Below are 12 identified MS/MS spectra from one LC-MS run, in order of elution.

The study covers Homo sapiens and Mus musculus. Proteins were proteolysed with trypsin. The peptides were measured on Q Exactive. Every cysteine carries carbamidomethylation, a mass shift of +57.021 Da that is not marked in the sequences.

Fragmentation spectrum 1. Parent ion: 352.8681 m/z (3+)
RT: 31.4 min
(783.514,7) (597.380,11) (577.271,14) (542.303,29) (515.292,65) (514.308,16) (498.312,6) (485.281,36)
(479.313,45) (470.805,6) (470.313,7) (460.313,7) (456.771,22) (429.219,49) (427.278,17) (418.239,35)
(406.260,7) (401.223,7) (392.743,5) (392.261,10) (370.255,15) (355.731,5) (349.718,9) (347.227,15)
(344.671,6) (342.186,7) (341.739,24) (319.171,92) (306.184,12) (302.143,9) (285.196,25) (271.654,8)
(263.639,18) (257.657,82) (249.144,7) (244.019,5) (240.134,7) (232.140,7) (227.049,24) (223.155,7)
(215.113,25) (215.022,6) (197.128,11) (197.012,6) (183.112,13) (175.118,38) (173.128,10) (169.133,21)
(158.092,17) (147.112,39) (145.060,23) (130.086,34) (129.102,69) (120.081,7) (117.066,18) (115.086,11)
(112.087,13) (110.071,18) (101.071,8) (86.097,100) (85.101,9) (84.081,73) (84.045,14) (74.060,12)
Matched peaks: 175.118 -> y1+ | 232.140 -> y2+ | 319.171 -> y3+ | 418.239 -> y4+ | 515.292 -> y5+ | 392.743 -> y7++ | 456.771 -> y8++ | 485.281 -> y9++ | 145.060 -> b2+ | 429.219 -> b4+ | 215.113 -> b4++ | 542.303 -> b5+ | 271.654 -> b5++ | 158.092 -> y1-NH3+ | 302.143 -> y3-NH3+ | 249.144 -> y5-H2O++ | 117.066 -> a2+ | 401.223 -> a4+ | 514.308 -> a5+ | 169.133 -> int PV-CO | 197.128 -> int PV | 342.186 -> int GQR | 84.045 -> Q-NH3 immonium | 86.097 -> L/I immonium | 101.071 -> Q immonium | 112.087 -> R-NH3 immonium
Candidates, best first: {"SGQRIPVSGR": "99%"}
Modified residues: none
Monoisotopic mass: 1055.5836 Da
Mass error: -1.1 ppm
Probably mixed in: VGRKGVITVK (3+), giving 147.112 -> y1+ | 347.227 -> y3+ | 460.313 -> y4+ | 498.312 -> b5+ | 597.380 -> b6+

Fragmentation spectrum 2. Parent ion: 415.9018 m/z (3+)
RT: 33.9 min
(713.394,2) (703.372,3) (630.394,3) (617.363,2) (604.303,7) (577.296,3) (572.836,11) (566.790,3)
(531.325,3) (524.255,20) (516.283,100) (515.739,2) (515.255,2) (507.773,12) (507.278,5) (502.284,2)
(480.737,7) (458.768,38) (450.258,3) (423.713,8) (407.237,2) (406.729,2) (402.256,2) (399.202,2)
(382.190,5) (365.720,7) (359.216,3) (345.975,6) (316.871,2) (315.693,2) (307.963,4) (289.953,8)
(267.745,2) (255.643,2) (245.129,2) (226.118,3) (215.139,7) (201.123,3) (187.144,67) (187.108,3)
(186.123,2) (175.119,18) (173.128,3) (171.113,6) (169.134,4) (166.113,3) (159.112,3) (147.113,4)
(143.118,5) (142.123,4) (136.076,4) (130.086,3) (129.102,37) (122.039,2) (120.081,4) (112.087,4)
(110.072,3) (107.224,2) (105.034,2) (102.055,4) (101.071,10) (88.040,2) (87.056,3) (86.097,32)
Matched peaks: 175.119 -> y1+ | 402.256 -> y3+ | 365.720 -> y6++ | 458.768 -> y8++ | 516.283 -> y9++ | 215.139 -> b2+ | 450.258 -> y8-NH3++ | 507.278 -> y9-H2O++ | 507.773 -> y9-NH3++ | 187.144 -> a2+ | 143.118 -> int VA-CO | 159.112 -> int SV-CO | 171.113 -> int VA | 187.108 -> int SV | 86.097 -> L/I immonium | 88.040 -> D immonium | 102.055 -> E immonium | 112.087 -> R-NH3 immonium
Candidates, best first: {"TLDSVAKERAR": "98%"}
Modified residues: none
Monoisotopic mass: 1244.6837 Da
Mass error: -0.1 ppm

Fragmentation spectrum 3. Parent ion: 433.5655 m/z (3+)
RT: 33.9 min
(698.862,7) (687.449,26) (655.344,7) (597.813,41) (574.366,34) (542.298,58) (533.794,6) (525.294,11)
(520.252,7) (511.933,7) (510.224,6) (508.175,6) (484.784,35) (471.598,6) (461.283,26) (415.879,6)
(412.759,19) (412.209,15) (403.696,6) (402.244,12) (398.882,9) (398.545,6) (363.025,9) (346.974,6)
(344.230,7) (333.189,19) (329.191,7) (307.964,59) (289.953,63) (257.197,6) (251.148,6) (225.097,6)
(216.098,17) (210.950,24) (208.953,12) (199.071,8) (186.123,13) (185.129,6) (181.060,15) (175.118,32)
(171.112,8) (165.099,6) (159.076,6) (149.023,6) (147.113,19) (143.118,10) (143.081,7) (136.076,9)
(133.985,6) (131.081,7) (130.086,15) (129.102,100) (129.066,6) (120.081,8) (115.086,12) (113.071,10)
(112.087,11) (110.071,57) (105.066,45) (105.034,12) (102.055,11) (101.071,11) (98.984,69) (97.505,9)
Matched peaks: 175.118 -> y1+ | 333.189 -> y3+ | 461.283 -> y4+ | 574.366 -> y5+ | 687.449 -> y6+ | 344.230 -> y6++ | 412.759 -> y7++ | 484.784 -> y9++ | 542.298 -> y10++ | 216.098 -> b2+ | 597.813 -> y11-NH3++ | 199.071 -> b2-NH3+ | 101.071 -> Q immonium | 110.071 -> H immonium | 112.087 -> R-NH3 immonium
Candidates, best first: {"SQDGSHLLKSAR": "99%"}
Modified residues: none
Monoisotopic mass: 1297.6739 Da
Mass error: +0.6 ppm

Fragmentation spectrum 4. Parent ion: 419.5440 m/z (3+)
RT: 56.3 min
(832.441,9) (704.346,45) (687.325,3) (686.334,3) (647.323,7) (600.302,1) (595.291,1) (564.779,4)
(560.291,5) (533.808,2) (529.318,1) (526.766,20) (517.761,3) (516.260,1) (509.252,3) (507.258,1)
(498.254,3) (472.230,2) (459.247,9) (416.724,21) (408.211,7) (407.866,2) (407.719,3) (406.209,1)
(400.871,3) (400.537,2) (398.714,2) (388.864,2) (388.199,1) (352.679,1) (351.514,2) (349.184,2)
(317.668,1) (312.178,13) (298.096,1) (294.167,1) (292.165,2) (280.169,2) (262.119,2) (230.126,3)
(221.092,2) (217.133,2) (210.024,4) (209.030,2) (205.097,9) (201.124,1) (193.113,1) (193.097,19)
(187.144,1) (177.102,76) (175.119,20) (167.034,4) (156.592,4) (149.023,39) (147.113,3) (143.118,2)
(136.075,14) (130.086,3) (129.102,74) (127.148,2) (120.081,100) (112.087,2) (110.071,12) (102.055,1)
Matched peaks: 175.119 -> y1+ | 312.178 -> y2+ | 156.592 -> y2++ | 459.247 -> y3+ | 230.126 -> y3++ | 560.291 -> y4+ | 647.323 -> y5+ | 704.346 -> y6+ | 352.679 -> y6++ | 832.441 -> y7+ | 416.724 -> y7++ | 498.254 -> y8++ | 526.766 -> y9++ | 351.514 -> y9+++ | 600.302 -> y10++ | 400.537 -> y10+++ | 205.097 -> b2+ | 262.119 -> b3+ | 294.167 -> y2-H2O+ | 686.334 -> y6-H2O+ | 687.325 -> y6-NH3+ | 407.719 -> y7-H2O++ | 408.211 -> y7-NH3++ | 517.761 -> y9-H2O++ | 177.102 -> a2+ | 193.097 -> int GY-CO | 221.092 -> int GY | 292.165 -> int YK | 349.184 -> int GYK | 406.209 -> int GYKG | 110.071 -> H immonium | 112.087 -> R-NH3 immonium | 120.081 -> F immonium | 136.075 -> Y immonium | 400.871 -> y10+++ M+1
Candidates, best first: {"GFGYKGSTFHR": "99%"}
Modified residues: none
Monoisotopic mass: 1255.6098 Da
Mass error: +0.3 ppm

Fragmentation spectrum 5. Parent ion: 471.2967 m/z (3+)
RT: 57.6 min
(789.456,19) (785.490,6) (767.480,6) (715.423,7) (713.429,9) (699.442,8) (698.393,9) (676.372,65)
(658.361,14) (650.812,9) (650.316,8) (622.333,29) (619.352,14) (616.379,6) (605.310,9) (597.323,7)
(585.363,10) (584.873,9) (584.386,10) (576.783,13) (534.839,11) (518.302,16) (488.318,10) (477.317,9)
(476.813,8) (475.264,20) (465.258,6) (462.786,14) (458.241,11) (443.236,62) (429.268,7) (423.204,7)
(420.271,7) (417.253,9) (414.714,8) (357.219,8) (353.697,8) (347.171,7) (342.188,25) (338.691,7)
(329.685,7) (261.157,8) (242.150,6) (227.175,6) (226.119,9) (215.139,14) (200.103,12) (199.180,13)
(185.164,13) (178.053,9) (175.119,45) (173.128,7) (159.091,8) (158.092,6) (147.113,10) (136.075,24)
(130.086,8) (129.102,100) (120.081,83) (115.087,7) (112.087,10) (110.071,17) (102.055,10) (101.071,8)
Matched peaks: 175.119 -> y1+ | 488.318 -> y4+ | 616.379 -> y5+ | 713.429 -> y6+ | 357.219 -> y6++ | 699.442 -> b6+ | 462.786 -> b8++ | 158.092 -> y1-NH3+ | 101.071 -> Q immonium | 112.087 -> R-NH3 immonium
Candidates, best first: {"KRIVTTPQTVLR": "90%"}
Modified residues: none
Monoisotopic mass: 1410.8671 Da
Mass error: +0.8 ppm
Probably mixed in: KAQFFLGTTNKR (3+), giving 417.253 -> y3+ | 475.264 -> b4+ | 518.302 -> y4+ | 619.352 -> y5+ | 622.333 -> b5+ | 676.372 -> y6+ | 789.456 -> y7+

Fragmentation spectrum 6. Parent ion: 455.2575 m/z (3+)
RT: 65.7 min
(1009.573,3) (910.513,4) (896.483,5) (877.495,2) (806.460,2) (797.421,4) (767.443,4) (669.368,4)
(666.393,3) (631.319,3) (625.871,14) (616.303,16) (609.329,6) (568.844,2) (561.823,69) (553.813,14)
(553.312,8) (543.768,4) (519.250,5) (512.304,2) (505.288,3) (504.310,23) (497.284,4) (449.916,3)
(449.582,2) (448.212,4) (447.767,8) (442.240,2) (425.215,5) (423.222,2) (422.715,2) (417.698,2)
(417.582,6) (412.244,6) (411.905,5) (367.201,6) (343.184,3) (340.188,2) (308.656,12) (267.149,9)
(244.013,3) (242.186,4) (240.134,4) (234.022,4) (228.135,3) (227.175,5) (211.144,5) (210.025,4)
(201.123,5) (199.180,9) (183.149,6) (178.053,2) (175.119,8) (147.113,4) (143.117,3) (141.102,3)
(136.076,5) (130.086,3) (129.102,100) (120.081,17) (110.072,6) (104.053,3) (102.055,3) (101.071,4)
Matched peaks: 175.119 -> y1+ | 425.215 -> y3+ | 553.312 -> y4+ | 666.393 -> y5+ | 767.443 -> y6+ | 896.483 -> y7+ | 1009.573 -> y8+ | 505.288 -> y8++ | 553.813 -> y9++ | 609.329 -> y10-H2O++ | 240.134 -> b2-H2O+ | 449.582 -> prec-NH3+++ | 102.055 -> E immonium | 136.076 -> Y immonium | 449.916 -> prec-NH3+++ M+1
Candidates, best first: {"KEPLETLKSYR": "90%"}
Modified residues: none
Monoisotopic mass: 1362.7507 Da
Mass error: -0.0 ppm

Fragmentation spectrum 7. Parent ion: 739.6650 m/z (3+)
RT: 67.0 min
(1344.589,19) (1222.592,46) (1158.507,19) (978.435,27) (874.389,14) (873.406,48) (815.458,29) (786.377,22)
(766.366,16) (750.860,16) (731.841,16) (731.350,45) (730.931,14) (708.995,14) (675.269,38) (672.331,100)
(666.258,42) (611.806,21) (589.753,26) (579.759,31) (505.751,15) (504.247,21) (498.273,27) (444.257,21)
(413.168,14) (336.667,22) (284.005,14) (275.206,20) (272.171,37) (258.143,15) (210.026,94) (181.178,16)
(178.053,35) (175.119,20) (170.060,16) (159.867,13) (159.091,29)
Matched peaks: 175.119 -> y1+ | 272.171 -> y2+ | 672.331 -> y6+ | 336.667 -> y6++ | 786.377 -> y7+ | 873.406 -> y8+ | 1158.507 -> b10+ | 579.759 -> b10++ | 1344.589 -> b11+ | 413.168 -> int PEAD | 159.091 -> W immonium
Candidates, best first: {"HYKTTPEADDWSNPSSEPR": "90%"}
Modified residues: none
Monoisotopic mass: 2215.9770 Da
Mass error: -1.7 ppm

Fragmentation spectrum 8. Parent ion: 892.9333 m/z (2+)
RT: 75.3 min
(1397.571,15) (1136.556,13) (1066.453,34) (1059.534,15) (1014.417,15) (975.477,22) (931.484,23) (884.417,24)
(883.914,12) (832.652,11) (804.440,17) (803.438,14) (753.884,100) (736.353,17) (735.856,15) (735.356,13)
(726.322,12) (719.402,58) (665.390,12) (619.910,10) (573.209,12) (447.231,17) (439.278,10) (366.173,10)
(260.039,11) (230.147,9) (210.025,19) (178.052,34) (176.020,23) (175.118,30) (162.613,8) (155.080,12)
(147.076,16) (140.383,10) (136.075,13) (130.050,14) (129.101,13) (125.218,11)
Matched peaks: 175.118 -> y1+ | 719.402 -> y7+ | 931.484 -> y9+ | 1059.534 -> y10+ | 753.884 -> y13++ | 726.322 -> b5+ | 1066.453 -> b8+ | 883.914 -> prec-H2O++ | 884.417 -> prec-NH3++ | 136.075 -> Y immonium
Candidates, best first: {"YDYQRQPDSGISSIR": "90%"}
Modified residues: none
Monoisotopic mass: 1783.8489 Da
Mass error: +1.7 ppm

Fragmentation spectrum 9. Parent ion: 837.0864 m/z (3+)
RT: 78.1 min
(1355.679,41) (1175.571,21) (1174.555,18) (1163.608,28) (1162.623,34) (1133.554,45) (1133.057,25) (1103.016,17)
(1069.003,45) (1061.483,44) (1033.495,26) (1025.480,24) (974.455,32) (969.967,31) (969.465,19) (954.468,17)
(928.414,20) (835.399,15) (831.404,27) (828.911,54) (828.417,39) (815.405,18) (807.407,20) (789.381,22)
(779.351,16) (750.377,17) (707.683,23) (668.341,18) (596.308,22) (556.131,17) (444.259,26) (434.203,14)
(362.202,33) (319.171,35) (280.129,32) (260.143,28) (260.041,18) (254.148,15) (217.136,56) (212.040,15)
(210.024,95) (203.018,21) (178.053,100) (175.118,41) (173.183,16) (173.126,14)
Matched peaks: 362.202 -> y3+ | 596.308 -> y5+ | 974.455 -> y8+ | 1061.483 -> y9+ | 1174.555 -> y10+ | 969.465 -> y17++ | 1033.495 -> y18++ | 1069.003 -> y19++ | 1133.057 -> y20++ | 444.259 -> b4+ | 668.341 -> b12++ | 789.381 -> b7-NH3+ | 217.136 -> a2+ | 831.404 -> prec-NH3+++ | 434.203 -> int AQAY | 969.967 -> y17++ M+1 | 1133.554 -> y20++ M+1
Candidates, best first: {"IMKAQAYQTGKDISTNYYASQK": "90%"}
Modified residues: none
Monoisotopic mass: 2508.2319 Da
Mass error: +2.2 ppm

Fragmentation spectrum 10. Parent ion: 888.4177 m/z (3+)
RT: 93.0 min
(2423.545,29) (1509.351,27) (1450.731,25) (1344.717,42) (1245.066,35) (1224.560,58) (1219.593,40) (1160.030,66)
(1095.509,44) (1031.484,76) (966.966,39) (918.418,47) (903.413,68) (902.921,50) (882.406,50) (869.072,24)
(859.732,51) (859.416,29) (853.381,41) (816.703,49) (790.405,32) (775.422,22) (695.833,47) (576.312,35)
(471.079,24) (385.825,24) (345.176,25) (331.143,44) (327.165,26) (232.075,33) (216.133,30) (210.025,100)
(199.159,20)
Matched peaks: 695.833 -> y10++ | 853.381 -> y13++ | 902.921 -> y14++ | 966.966 -> y15++ | 1031.484 -> y16++ | 1095.509 -> y17++ | 1160.030 -> y18++ | 1224.560 -> y19++ | 816.703 -> y19+++ | 216.133 -> b2+ | 345.176 -> b3+ | 859.416 -> b7+ | 1245.066 -> b20++ | 327.165 -> b3-H2O+ | 882.406 -> prec-H2O+++
Candidates, best first: {"SKEEQEKVEADMIQQREEWDR": "90%"}
Modified residues: none
Monoisotopic mass: 2662.2293 Da
Mass error: +0.7 ppm

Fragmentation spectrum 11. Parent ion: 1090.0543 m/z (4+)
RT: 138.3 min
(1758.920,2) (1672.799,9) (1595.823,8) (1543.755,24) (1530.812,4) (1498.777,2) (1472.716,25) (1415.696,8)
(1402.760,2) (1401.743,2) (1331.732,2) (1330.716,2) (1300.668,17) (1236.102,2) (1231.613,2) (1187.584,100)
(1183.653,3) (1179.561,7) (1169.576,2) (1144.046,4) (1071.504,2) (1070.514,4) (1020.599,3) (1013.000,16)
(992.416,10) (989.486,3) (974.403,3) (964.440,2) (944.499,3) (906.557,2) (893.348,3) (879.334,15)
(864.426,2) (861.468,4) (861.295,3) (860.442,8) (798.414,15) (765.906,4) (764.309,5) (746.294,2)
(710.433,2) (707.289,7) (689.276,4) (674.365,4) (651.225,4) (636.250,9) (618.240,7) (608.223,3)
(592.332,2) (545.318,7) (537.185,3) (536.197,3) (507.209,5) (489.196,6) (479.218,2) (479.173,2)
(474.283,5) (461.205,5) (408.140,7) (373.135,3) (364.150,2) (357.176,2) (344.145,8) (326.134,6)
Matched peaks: 944.499 -> y8+ | 1231.613 -> y11+ | 1498.777 -> y14+ | 1595.823 -> y15+ | 798.414 -> y15++ | 1013.000 -> y19++ | 1070.514 -> y20++ | 1144.046 -> y21++ | 1179.561 -> y22++ | 1236.102 -> y23++ | 710.433 -> b6+ | 906.557 -> b8+ | 1020.599 -> b9+ | 1183.653 -> b10+ | 592.332 -> b10++ | 1330.716 -> b11+ | 1530.812 -> b13+ | 765.906 -> b13++ | 1758.920 -> b15+ | 357.176 -> int VEQ
Candidates, best first: {"LVLNRNPVNYFAEVEQIAFDPSNMPPGIEASPDKMLQGR": "90%"}
Modified residues: none
Monoisotopic mass: 4356.1671 Da
Mass error: +4.8 ppm
Probably mixed in: EVDYEAGDIPTEWEAWIR (2+), giving 344.145 -> b3+ | 474.283 -> y3+ | 507.209 -> b4+ | 545.318 -> y4+ | 636.250 -> b5+ | 674.365 -> y5+ | 707.289 -> b6+ | 764.309 -> b7+ | 860.442 -> y6+ | 879.334 -> b8+ | 989.486 -> y7+ | 992.416 -> b9+ | 1187.584 -> y9+ | 1300.668 -> y10+ | 1415.696 -> y11+ | 1472.716 -> y12+ | 1543.755 -> y13+ | 1672.799 -> y14+

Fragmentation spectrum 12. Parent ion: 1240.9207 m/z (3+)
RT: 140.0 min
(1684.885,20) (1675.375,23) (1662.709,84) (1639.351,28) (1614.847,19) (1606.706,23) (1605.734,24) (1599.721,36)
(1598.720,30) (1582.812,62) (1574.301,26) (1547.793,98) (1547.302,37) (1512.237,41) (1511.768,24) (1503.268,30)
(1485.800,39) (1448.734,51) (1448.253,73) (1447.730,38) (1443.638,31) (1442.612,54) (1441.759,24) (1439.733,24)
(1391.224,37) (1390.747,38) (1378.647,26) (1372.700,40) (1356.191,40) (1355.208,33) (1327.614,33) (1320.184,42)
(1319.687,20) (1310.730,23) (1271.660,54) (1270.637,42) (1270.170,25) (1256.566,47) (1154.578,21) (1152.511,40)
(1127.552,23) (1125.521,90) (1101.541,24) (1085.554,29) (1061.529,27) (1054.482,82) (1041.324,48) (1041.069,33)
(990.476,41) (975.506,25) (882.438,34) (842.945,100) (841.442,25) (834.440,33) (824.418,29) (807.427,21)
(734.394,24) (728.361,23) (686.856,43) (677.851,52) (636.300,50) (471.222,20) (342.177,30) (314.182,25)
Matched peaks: 636.300 -> y5+ | 882.438 -> y7+ | 1054.482 -> y9+ | 1125.521 -> y10+ | 1256.566 -> y11+ | 1327.614 -> y12+ | 1442.612 -> y13+ | 1662.709 -> y15+ | 342.177 -> b4+ | 471.222 -> b5+ | 728.361 -> b8+ | 841.442 -> b9+ | 1310.730 -> b13+ | 1441.759 -> b14+ | 1061.529 -> y10-CH4SO+ | 1598.720 -> y15-CH4SO+ | 824.418 -> b9-NH3+ | 314.182 -> a4+ | 1599.721 -> y15-CH4SO+ M+1
Candidates, best first: {"NAGVEGSLIVEKIMQSSSEVGYDAMAGDFVNM(ox)VEK": "90%"}
Modified residues: oxidation on M32
Monoisotopic mass: 3719.7369 Da
Mass error: +0.9 ppm